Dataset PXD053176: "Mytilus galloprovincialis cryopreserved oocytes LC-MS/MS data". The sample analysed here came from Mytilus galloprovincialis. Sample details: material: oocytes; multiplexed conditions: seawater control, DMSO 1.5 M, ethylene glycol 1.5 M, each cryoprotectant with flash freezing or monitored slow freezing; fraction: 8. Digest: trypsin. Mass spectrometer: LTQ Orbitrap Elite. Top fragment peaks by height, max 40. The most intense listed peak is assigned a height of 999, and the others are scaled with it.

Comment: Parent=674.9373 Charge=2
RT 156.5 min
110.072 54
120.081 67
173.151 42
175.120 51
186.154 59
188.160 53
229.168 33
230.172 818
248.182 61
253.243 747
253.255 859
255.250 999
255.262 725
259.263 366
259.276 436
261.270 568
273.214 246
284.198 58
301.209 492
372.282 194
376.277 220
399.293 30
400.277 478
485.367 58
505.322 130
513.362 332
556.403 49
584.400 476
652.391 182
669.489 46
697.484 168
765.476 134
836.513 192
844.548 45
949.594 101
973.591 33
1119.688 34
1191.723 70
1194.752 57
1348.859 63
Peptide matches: {"(+229.16)-AVLALFEK(+229.16)": "99%"}
PTMs: a TMT 6/10/11-plex tag on the N-terminus and a TMT 6/10/11-plex tag on K8 | Calculated mass: 1347.8532 Da | Precursor error: +5.1 ppm | Cleavages seen: 7 of 7 | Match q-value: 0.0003 | Neutral mass: 1347.860 Da | Order not fixed by the main ion series: none
Annotated peaks: 120.081 immonium F; 230.172 intact tag; 273.214 a1; 284.198 VLA internal; 301.209 b1; 372.282 a2; 376.277 y1; 400.277 b2; 485.367 a3; 505.322 y2; 513.362 b3; 556.403 a4; 584.400 b4; 652.391 y3; 669.489 a5; 697.484 b5; 765.476 y4; 836.513 y5; 844.548 b6; 949.594 y6; 973.591 b7; 1348.859 p